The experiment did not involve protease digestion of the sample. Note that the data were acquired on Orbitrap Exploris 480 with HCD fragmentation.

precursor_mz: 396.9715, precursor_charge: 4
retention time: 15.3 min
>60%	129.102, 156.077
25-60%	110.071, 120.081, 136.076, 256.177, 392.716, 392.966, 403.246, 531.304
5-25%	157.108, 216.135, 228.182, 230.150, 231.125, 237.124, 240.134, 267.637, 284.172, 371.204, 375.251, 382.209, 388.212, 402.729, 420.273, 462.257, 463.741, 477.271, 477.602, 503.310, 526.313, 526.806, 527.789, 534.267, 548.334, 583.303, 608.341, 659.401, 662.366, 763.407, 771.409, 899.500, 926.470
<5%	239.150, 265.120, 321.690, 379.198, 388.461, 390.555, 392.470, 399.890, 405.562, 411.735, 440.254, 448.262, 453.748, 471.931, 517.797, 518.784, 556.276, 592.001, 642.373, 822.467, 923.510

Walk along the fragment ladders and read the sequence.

The neutral mass of the precursor (m/z 396.9715, 4+) is 1583.857 Da.

y ladder as read from the C-terminus, with water plus a proton (19.018) as the base:
y1 156.077: +137.059 = H
y2 284.172: +128.095 = K
y3 371.204: +87.032 = S
y4 534.267: +163.063 = Y
y5 662.366: +128.099 = K
y6 763.407: +101.041 = T
y7 926.470: +163.063 = Y
What remains between the final y ion and the whole peptide (MH+)? 658.39 = a gap that this step does not resolve

Reading the b ions from the N-terminus, with a proton (1.007) as the start:
b2 256.177: +255.170 = a gap (could be R + V, in either order)
b3 403.246: +147.069 = F
b4 531.304: +128.058 = Q
b5 659.401: +128.097 = K
b6 822.467: +163.066 = Y
b7 923.510: +101.043 = T

What the steps support is (255.170 Da)FQKYTKYSKH; they leave the rest open.

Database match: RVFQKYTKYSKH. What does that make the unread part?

Gap 255.170 -> RV (255.170)
The peptide's calculated mass is 1583.857 Da.

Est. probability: 0.99
Ion assignments: imm H at 110.07, b2-NH3 2+ at 120.08, imm Y at 136.08, y1 at 156.08, int. SK at 216.14, a2 at 228.18, int. TK at 230.15, int. YT-CO at 237.12, b2-NH3 at 239.15, b2 at 256.18, int. YT at 265.12, y4 2+ at 267.64, y2 at 284.17, b5-NH3 2+ at 321.69, y3 at 371.20, a3 at 375.25, int. KYS at 379.20, y6 2+ at 382.21, p-H2O 4+ at 392.47, p-NH3 4+ at 392.72, p-NH3 4+ M+1 at 392.97, b6-H2O 2+ at 402.73, b3 at 403.25, b9 3+ at 405.56, b6 2+ at 411.74, b7-NH3 2+ at 453.75, b7 2+ at 462.26, y7 2+ at 463.74, b11 3+ at 477.27, b11 3+ M+1 at 477.60, a4 at 503.31, b8-NH3 2+ at 517.80, y8-H2O 2+ at 518.78, y8 2+ at 527.79, b4 at 531.30, y4 at 534.27, int. YTKY at 556.28, y9-NH3 2+ at 583.30, b5-NH3 at 642.37, b5 at 659.40, y5 at 662.37, y6 at 763.41, b6 at 822.47, b7 at 923.51, y7 at 926.47